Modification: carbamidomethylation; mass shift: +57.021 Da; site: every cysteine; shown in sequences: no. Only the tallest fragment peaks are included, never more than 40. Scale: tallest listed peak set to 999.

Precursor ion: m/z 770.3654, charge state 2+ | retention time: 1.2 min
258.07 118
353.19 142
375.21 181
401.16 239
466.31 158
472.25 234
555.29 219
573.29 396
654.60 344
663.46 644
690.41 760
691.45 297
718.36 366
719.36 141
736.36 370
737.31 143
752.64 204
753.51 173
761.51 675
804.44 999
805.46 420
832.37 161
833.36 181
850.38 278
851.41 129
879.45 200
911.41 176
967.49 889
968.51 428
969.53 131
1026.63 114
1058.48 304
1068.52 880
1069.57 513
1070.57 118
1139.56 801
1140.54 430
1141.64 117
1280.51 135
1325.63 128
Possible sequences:
* DVGEATYNPFADLK (prob. 99%)
Mods: none; Chemical formula: C69H102N16O24; Share of listed intensity explained: 83%; Precursor neutral mass: 1538.716 Da
Assignments: 804.44 y7; 967.49 y8; 1068.52 y9; 1139.56 y10; 690.41 y6; 761.51 precursor-H2O++; 663.46 y12++; 1069.57 y9 iso1; 1140.54 y10 iso1; 968.51 y8 iso1; 805.46 y7 iso1; 573.29 b6; 736.36 b7; 718.36 b7-H2O; 691.45 y6 iso1; 850.38 b8; 401.16 b4; 472.25 b5; 555.29 b6-H2O; 375.21 y3; 833.36 b8-NH3; 832.37 b8-H2O; 737.31 b7 iso1; 719.36 b7-H2O iso1; 1280.51 b12; 851.41 b8 iso1; 1325.63 y12

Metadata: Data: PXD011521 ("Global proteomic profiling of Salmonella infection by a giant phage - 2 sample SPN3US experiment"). Digestion enzyme: trypsin. The spectra were recorded on LTQ Orbitrap Velos. Fragment m/z values are accurate only to about 0.5.